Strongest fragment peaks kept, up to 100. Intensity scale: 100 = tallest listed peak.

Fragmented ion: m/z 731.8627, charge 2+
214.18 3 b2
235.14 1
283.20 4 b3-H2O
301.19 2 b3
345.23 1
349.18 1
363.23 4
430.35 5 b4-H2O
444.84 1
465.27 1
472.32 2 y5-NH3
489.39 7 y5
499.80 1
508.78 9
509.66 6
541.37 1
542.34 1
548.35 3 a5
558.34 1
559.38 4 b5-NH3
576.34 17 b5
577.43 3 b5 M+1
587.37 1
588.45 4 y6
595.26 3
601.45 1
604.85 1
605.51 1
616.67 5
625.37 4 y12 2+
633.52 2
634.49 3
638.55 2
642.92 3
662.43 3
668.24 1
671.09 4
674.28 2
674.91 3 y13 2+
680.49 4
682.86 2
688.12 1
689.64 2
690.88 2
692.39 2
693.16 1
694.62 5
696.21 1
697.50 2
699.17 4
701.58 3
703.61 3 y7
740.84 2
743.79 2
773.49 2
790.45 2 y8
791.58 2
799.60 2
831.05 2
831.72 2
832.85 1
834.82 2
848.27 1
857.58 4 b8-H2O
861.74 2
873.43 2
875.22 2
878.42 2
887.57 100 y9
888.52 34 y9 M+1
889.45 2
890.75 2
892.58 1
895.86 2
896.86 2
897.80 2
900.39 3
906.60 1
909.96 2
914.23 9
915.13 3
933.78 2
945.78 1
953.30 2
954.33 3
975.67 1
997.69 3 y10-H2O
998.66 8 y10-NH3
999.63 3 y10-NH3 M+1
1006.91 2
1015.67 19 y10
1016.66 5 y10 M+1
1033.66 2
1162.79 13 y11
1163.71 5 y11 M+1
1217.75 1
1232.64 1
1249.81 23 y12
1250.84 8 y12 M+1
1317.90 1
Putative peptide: NVSFQPSDVGGEVK
P(correct): 99%
Runners-up: -
Formula: C63H99N17O23
Calculated mass: 1461.7100 Da
Error: +0.6 ppm
Backbone bonds with an ion: 9 of 13
Observed mass: 1461.711 Da
Peptide ends: one end was not made by the enzyme
Residues whose order the peaks leave open: G10-K14

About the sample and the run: The sample was taken from Haloferax volcanii. Nickel-chelating Sepharose affinity eluates dialyzed, trypsin digested, C18 desalted; nanoLC on 50 cm C18 column, Orbitrap Velos Pro, data-dependent CID or HCD MS/MS; Proteome Discoverer SEQUEST search. Sample conditions: material: cytoplasmic extract, nickel affinity eluate; extract: His6-tag co-affinity isolation, tryptic digest. For digestion, trypsin was used. Run on LTQ Orbitrap Velos, fragmented with CID. Low-resolution MS/MS; allow 0.5 m/z on fragment masses.